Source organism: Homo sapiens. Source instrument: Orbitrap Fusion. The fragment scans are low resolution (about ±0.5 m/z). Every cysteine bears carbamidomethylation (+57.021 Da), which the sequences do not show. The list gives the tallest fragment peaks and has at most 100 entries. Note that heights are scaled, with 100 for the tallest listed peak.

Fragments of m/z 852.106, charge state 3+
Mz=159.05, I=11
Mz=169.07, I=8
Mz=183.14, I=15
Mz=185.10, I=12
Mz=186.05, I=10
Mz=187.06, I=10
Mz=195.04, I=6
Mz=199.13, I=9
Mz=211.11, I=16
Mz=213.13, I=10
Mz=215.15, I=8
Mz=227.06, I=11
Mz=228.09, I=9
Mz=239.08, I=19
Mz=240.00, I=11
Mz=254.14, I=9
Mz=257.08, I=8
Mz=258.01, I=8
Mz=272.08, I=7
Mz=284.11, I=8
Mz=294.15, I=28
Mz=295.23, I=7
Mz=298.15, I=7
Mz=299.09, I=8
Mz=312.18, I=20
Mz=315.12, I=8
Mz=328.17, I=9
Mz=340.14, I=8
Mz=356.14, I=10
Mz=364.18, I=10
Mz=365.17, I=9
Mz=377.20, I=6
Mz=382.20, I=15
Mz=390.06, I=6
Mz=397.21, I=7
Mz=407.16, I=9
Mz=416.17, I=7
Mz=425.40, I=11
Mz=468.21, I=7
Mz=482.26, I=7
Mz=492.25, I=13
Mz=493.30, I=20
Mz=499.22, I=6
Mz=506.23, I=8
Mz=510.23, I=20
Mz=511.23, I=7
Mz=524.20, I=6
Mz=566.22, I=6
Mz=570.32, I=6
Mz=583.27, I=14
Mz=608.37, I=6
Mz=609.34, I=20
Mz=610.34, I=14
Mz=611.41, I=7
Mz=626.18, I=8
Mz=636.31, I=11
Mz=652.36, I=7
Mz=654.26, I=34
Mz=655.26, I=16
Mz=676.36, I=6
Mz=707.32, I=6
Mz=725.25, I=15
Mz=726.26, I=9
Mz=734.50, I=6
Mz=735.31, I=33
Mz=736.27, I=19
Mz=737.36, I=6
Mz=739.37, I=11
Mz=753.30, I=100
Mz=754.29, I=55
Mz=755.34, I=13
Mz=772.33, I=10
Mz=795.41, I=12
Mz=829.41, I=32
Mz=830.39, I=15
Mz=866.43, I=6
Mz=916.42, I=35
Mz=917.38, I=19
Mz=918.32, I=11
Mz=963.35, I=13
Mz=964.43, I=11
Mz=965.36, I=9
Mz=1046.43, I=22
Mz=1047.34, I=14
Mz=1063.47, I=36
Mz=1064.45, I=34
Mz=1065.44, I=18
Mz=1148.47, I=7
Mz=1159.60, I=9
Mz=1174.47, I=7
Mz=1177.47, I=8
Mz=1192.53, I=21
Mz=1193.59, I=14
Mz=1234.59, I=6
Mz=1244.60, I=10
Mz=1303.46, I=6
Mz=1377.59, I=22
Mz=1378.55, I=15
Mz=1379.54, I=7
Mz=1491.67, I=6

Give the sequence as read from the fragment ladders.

For precursor m/z 852.106 and charge 3+: neutral mass 2553.296 Da.

y ions read from the C-terminal end; the starting point is water plus a proton (19.018):
y ion 254.14: +235.12 = an unresolved gap
y ion 382.20: +128.06 = K/Q
y ion 510.23: +128.03 = K/Q
y ion 609.34: +99.11 = V
y ion 772.33: +162.99 = Y
y ion 829.41: +57.08 = G
y ion 916.42: +87.01 = S
y ion 1063.47: +147.05 = F
y ion 1192.53: +129.06 = E
y ion 1377.59: +185.06 = possibly A + N, or G + K/Q
Whole peptide (MH+) minus the last y ion: 1176.71 = an unresolved gap

The b series goes from the N-terminus, and its starting value is a proton (1.007):
b2 239.08: +238.07 = possibly H + T
b3 340.14: +101.06 = T
b4 468.21: +128.07 = K/Q
b5 583.27: +115.06 = D
b6 654.26: +70.99 = A
b7 753.30: +99.04 = V
b9 963.35: +210.05 = possibly L/I + P
b11 1177.47: +214.12 = possibly D + V, or L/I + T
b12 1234.59: +57.12 = G
b14 1491.67: +257.08 = possibly A + W, or C(+57.02) + P, or E + K/Q, or R + T

Joining the ladders at b 1234.59 and y 1192.53: 128.19 = K/Q

Result: {238.07}T(K/Q)DAV{210.05}{214.12}G(K/Q)EFSGYV(K/Q)(K/Q){235.12}, incomplete where a mass is shown.

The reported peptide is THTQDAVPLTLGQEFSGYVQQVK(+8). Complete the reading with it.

238.07 Da is TH, whose residues add up to 238.107.
210.05 Da is PL, whose residues add up to 210.137.
214.12 Da is TL, whose residues add up to 214.132.
235.12 Da is VK(+8), whose residues add up to 235.178.
Its calculated mass is 2553.295 Da, and the precursor gives 2553.296.

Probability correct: 99%
What each peak is:
- y2, 254.14
- y3, 382.20
- y4, 510.23
- y5, 609.34
- y6, 772.33
- y7, 829.41
- y8, 916.42
- y9, 1063.47
- y10, 1192.53
- y12, 1377.59
- b2, 239.08
- b3, 340.14
- b4, 468.21
- b5, 583.27
- b6, 654.26
- b7, 753.30
- b7^2+, 377.20
- b9, 963.35
- b9^2+, 482.26
- b11, 1177.47
- b12, 1234.59
- b14, 1491.67
- y3-18, 364.18
- y4-18, 492.25
- y10-18, 1174.47
- b5-17, 566.22
- b7-18, 735.31
- a2, 211.11
- a3, 312.18
- a6, 626.18
- a7, 725.25
- b10-18 or y9-17, 1046.43
- y4 13C, 511.23
- b6 13C, 655.26
- b7 13C, 754.29
- y7 13C, 830.39
- y8 13C, 917.38
- y10 13C, 1193.59
- y12 13C, 1378.55